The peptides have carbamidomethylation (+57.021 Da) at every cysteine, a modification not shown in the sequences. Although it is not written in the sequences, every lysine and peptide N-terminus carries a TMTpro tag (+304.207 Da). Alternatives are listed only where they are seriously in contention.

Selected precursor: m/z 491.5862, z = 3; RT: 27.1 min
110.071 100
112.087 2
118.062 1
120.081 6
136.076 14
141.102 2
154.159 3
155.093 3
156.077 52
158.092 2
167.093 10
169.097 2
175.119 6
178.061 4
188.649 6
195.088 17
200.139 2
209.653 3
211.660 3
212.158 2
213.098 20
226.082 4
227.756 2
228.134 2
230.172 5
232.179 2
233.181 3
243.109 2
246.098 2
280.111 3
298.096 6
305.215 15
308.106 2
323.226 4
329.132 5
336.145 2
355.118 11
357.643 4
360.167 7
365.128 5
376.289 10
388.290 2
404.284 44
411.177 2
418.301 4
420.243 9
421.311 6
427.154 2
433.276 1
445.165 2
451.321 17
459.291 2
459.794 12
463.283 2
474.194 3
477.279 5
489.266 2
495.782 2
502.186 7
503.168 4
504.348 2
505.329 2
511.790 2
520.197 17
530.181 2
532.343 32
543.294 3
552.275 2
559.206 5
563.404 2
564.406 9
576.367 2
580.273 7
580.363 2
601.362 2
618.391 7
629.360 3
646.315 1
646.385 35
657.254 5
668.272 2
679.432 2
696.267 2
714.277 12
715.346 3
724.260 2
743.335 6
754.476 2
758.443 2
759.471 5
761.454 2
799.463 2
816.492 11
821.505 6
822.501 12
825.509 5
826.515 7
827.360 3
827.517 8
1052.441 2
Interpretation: INNIDNM(+15.99)YR (fairly high)
Molecular formula: C56[13C]7H102N16[15N]2O20S; Theoretical neutral mass: 1471.7414 Da; Cleavages seen: 6 of 8; From protein: tRNA (guanine(37)-N(1))-methyltransferase (TRMT5, Q32P41); Residues: 240-248; Taxon: Homo sapiens; Observed mass: 1471.737 Da; Order not shown by the fragments: D5-N6, M7-Y8
Marked peaks: imm(R-NH3) at 112.087; imm(Y) at 136.076; y1-NH3 at 158.092; y1 at 175.119; y3(2+) at 243.109; intact tag at 305.215; y5(2+) at 357.643; b1 at 418.301; a2 at 504.348; b2 at 532.343; a3 at 618.391; b3-NH3 at 629.360; b3 at 646.385; y5-H2O at 696.267; y5 at 714.277; b4 at 759.471; y6 at 827.360

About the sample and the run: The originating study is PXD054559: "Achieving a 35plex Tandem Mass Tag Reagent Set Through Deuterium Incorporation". Organism: Homo sapiens. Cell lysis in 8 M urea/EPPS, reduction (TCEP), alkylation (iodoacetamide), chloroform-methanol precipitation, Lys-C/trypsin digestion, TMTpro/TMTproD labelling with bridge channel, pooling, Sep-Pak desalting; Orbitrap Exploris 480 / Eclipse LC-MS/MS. The peptides result from digestion with trypsin. Fragment ions were generated by HCD.